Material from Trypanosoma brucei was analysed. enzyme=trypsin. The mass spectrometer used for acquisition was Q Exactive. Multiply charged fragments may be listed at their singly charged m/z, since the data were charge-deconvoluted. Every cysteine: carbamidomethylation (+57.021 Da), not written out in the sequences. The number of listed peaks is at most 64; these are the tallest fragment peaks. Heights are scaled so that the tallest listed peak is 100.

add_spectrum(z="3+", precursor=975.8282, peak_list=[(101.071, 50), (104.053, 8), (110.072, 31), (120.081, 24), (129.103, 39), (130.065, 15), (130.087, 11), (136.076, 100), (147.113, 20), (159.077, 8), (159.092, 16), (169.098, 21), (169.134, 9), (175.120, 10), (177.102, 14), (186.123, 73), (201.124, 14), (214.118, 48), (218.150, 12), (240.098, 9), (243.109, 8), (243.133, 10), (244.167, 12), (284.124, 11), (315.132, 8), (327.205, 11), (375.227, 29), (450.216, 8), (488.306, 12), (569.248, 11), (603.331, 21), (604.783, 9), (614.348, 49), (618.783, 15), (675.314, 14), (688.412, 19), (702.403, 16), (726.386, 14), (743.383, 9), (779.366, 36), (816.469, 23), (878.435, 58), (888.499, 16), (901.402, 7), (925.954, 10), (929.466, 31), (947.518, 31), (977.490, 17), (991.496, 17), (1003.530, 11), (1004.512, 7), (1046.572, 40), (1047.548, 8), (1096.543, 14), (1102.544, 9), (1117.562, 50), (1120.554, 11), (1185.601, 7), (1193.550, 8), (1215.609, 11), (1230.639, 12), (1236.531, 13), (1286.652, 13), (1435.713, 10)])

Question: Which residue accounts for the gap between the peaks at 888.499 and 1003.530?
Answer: For a gap of 115.031, the match is aspartate (D), with residue mass 115.027.

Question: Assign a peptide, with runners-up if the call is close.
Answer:
* GAPHVILQMVYNQDEINDSVVDIIDK	high

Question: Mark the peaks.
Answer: 136.076 = imm(Y) | 101.071 = a2+ | 1117.562 = y10+ | 1046.572 = b10+ | 129.103 = y1-H2O+ | 110.072 = imm(H) | 947.518 = b9+ | 375.227 = y3+ | 816.469 = b8+ | 603.331 = y5+ | 147.113 = y1+ | 688.412 = b7+ | 702.403 = y6+ | 888.499 = y8+ | 726.386 = b13++ | 1230.639 = y11+ | 488.306 = y4+ | 1003.530 = y9+ | 130.087 = y1-NH3+ | 104.053 = imm(M)

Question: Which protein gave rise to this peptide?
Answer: Plasma membrane ATPase (Tb10.389.1170, Q388Z2), residues 439 to 464.

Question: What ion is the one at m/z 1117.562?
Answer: That's y10+ at m/z 1117.562, in other words the last 10 residues (NDSVVDIIDK), charge 1+.

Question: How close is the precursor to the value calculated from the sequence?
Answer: By calculation the m/z is 975.8269, which means an error of +1.3 ppm.